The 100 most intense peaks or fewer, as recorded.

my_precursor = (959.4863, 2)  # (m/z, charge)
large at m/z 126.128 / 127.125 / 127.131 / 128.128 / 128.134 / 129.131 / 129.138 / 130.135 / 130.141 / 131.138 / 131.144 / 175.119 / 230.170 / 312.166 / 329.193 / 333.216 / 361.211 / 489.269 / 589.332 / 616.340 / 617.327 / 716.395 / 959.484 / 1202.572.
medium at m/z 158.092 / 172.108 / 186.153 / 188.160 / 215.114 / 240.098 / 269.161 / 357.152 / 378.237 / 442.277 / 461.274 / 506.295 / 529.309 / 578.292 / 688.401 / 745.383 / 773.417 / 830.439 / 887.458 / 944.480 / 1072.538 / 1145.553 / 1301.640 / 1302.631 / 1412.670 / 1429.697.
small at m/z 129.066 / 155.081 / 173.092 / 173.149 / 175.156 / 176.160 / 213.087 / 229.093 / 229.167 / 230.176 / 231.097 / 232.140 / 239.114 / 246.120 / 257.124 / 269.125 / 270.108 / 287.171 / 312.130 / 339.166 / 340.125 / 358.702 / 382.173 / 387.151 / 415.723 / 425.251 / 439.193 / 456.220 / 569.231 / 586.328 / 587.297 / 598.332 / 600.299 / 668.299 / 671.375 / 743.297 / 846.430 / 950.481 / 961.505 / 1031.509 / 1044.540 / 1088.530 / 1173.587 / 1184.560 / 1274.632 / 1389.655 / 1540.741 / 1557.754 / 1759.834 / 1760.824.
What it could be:
- [+229.1629]-MQQVGGGGQTESSLPGR	near certain, 99%
Intensity explained: 85%
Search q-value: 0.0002
Stretches of unproven order: none
Labelled peaks:
whole tag: 230.170
b3: 617.327
b1: 361.211
y3-NH3: 312.166
b2: 489.269
y3: 329.193
tag reporter: 130.141
a1: 333.216
tag reporter: 127.125
tag reporter: 127.131
tag reporter: 130.135
tag reporter: 129.131
a3: 589.332
tag reporter: 126.128
y13: 1202.572
tag reporter: 131.138
tag reporter: 129.138
tag reporter: 128.128
y1: 175.119
tag reporter: 128.134
parent^2+: 959.484
b4: 716.395
y6: 616.340
tag reporter: 131.144
a2: 461.274
y14: 1301.640
b5: 773.417
a4: 688.401
b9: 1072.538
b6: 830.439
y4: 442.277
b8: 944.480
y5: 529.309
b7: 887.458
y2-NH3: 215.114
y1-NH3: 158.092
y15: 1429.697
y7: 745.383
y12: 1145.553
y15-NH3: 1412.670
internal QQ: 257.124
internal PG: 155.081
b12: 1389.655
y8: 846.430
internal TE: 231.097
y11: 1088.530
y16: 1557.754
y10: 1031.509
y4-NH3: 425.251
b10: 1173.587
parent-H2O^2+: 950.481
y6-H2O: 598.332
y13-H2O: 1184.560
internal GGGG: 229.093
y16-NH3: 1540.741
internal TE-H2O: 213.087
y2: 232.140
a9: 1044.540
b3-NH3: 600.299

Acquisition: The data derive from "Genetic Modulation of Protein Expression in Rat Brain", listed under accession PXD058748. Material from Rattus norvegicus was analysed. Sample details: material: whole brain. Cleavage enzyme: trypsin. Instrument: Orbitrap Fusion; fragmentation: HCD.